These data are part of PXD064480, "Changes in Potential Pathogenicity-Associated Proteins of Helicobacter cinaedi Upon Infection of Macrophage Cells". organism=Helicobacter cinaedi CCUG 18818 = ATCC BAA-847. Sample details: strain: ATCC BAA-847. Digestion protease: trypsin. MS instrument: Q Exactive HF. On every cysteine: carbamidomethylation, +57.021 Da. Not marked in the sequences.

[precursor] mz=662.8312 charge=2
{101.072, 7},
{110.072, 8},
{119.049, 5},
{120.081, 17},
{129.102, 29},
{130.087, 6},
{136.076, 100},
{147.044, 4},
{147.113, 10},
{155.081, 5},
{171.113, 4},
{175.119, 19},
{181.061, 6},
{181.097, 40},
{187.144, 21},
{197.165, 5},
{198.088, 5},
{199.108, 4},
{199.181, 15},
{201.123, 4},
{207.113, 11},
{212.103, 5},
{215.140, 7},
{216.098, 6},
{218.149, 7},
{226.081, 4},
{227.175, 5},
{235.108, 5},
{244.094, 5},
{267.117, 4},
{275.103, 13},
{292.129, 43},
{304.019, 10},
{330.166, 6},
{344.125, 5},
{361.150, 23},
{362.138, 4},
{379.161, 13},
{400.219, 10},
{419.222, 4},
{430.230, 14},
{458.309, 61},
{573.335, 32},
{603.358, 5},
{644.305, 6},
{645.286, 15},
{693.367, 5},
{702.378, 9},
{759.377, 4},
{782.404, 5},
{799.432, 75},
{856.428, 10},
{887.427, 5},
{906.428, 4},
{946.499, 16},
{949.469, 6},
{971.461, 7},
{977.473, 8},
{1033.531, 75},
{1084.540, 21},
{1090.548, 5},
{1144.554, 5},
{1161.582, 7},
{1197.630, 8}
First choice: YQSFPEN[Deamidated]GLIR
ID confidence: confident
Modified residues: deamidation on N7; Source protein: Uncharacterized protein (HCBAA847_1351, A0AAI8MNN9); Protein positions: 64-74; Observed mass: 1323.648 Da
Fragment annotation:
101.072,imm Q
120.081,imm F
136.076,imm Y
171.113,int. GL
175.119,y1
198.088,int. QS-H2O
199.181,int. LI-CO
207.113,int. SF-CO
216.098,int. QS
227.175,int. LI
235.108,int. SF
275.103,b2-NH3
292.129,b2
361.150,b3-H2O
362.138,b3-NH3
379.161,b3
400.219,y7 2+
458.309,y4
573.335,y5
702.378,y6
782.404,y7-NH3
799.432,y7
946.499,y8
1033.531,y9
1144.554,y10-NH3
1161.582,y10